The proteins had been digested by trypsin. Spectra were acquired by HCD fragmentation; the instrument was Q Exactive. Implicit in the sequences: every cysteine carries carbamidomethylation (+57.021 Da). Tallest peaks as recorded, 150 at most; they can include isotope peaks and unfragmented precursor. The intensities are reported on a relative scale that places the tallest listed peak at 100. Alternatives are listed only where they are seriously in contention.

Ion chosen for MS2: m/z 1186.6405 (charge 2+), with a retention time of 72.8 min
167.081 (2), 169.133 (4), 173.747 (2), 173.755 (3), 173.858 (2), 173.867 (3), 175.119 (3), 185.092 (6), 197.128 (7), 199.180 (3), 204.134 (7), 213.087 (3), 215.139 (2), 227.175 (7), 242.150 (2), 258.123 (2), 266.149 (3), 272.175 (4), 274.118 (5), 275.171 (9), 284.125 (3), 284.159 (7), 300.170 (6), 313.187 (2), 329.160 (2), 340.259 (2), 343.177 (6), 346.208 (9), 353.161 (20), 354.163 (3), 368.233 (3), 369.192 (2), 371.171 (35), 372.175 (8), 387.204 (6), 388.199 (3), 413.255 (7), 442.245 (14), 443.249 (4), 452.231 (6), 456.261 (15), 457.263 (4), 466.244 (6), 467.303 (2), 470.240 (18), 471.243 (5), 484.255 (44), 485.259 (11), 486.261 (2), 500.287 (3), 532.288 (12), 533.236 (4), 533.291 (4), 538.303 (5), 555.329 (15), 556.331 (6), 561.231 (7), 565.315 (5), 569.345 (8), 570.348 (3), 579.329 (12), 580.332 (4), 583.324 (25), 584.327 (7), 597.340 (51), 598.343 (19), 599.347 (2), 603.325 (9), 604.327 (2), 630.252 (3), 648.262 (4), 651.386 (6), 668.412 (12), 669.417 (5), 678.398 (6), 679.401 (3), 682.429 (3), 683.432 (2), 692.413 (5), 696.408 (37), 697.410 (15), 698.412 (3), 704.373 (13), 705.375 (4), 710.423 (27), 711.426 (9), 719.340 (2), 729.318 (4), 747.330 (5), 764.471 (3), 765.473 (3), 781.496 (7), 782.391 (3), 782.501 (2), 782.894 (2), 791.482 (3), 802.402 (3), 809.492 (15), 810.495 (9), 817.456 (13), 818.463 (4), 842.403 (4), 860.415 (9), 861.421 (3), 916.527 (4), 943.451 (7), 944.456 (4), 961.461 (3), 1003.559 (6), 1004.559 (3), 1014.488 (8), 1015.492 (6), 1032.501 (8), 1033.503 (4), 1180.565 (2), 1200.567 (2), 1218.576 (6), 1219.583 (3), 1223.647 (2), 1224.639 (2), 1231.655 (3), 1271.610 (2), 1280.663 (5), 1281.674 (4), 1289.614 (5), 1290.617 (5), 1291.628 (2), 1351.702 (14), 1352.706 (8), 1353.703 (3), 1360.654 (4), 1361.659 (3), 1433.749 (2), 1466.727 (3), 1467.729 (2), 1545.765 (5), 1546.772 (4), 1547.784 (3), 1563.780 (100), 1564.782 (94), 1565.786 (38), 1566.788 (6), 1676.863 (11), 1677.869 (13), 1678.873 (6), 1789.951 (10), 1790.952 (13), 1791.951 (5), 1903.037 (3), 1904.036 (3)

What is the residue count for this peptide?
23 residues.

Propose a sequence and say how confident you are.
{"VPSWILIPDAGGYSVLTAWAAGK": "99%"}

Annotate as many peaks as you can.
1563.78 y16, 1564.78 y16 13C, 597.34 int. PSWIL, 484.26 int. PSWI, 1565.79 y16 13C2, 696.41 b6, 371.17 int. PSW, 710.42 int. PSWILI, 583.32 b5, 353.16 int. PSW-H2O, 598.34 int. PSWIL 13C, 470.24 b4, 697.41 b6 13C, 809.49 b7, 555.33 a5, 1351.70 y14, 442.25 a4, 1790.95 y18 13C, 817.46 y8, 1677.87 y17 13C, 704.37 y7, 532.29 y5, 668.41 a6, 1676.86 y17, 485.26 int. PSWI 13C, 1789.95 y18, 603.33 y6, 346.21 y4, 711.43 int. PSWILI 13C, 275.17 y3, 810.50 b7 13C, 1352.71 y14 13C, 372.18 int. PSW 13C, 284.16 b3, 781.50 a7, 584.33 b5 13C, 413.26 int. WIL, 197.13 b2, 561.23 int. PDAGGY, 227.18 int. IL, 204.13 y2, 452.23 b4-H2O, 678.40 b6-H2O, 300.17 int. WI, 387.20 int. SWI, 185.09 int. PS, 1566.79 y16 13C3, 1678.87 y17 13C2, 556.33 a5 13C, 1003.56 y10, 1545.77 y16-H2O, 1280.66 y13, 565.32 b5-H2O, 471.24 b4 13C, 274.12 int. SW, 1791.95 y18 13C2, 669.42 a6 13C, 705.38 y7 13C, 818.46 y8 13C, 272.18 int. WI-CO, 1546.77 y16-H2O 13C, 443.25 a4 13C, 169.13 a2, 1281.67 y13 13C, 916.53 y9, 533.29 y5 13C, 1903.04 y19, 791.48 b7-H2O, 266.15 b3-H2O, 1466.73 y15, 213.09 int. PD, 284.13 int. PDA, 679.40 b6-H2O 13C, 782.39 y16++, 1904.04 y19 13C, 1547.78 y16-H2O 13C2, 354.16 int. PSW-H2O 13C, 199.18 int. IL-CO, 1004.56 y10 13C, 1353.70 y14 13C2, 698.41 b6 13C2, 500.29 int. SWIL, 782.50 a7 13C, 486.26 int. PSWI 13C2, 599.35 int. PSWIL 13C2, 340.26 int. ILI, 329.16 int. AWA, 604.33 y6 13C, 258.12 int. AW, 167.08 int. PS-H2O, 782.89 y16++ 13C, 1223.65 y12, 1467.73 y15 13C, 369.19 int. SWI-H2O, 215.14 int. LT